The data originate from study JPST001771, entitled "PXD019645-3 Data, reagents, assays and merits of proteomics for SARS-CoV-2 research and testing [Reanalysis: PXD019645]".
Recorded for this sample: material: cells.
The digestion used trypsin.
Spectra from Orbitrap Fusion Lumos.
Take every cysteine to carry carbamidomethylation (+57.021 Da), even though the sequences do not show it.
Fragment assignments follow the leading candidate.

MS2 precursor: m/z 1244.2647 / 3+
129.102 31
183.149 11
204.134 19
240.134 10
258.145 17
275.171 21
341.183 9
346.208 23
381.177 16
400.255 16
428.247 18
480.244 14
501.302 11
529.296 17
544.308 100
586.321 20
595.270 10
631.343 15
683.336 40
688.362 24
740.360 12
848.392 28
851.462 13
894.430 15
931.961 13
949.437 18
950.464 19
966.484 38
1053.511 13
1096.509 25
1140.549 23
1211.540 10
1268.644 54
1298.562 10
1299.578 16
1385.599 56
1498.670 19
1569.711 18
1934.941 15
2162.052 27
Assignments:
204.134	y2
275.171	y3
346.208	y4
544.308	y6
631.343	y7
688.362	y8
848.392	y9
949.437	y10
1096.509	y11
1211.540	y12
1298.562	y13
1385.599	y14
1498.670	y15
1569.711	y16
258.145	b2
428.247	b4
529.296	b5
586.321	b6
851.462	b9
966.484	b10
1053.511	b11
1140.549	b12
1268.644	b13
931.961	b19++
2162.052	b22
129.102	y1-H2O
240.134	b2-H2O
400.255	a4
501.302	a5
341.183	internal PTAA
381.177	internal PPAD
480.244	internal PIGPD
595.270	internal PIGPDD
Peptide matches: {"KEGITGPPADSSKPIGPDDAIDALSSDFTCGSPTAAGK": 0.99}
Modifications: only the fixed ones; Elemental formula: C158H252N42O60S; Monoisotopic mass: 3729.7680 Da; Mass error: +1.2 ppm; Bonds covered: 24 of 37; Order not fixed by the main ion series: K1-E2, G3-I4, P7-A9, P14-D19, A20-D22, P33-T34, G37-K38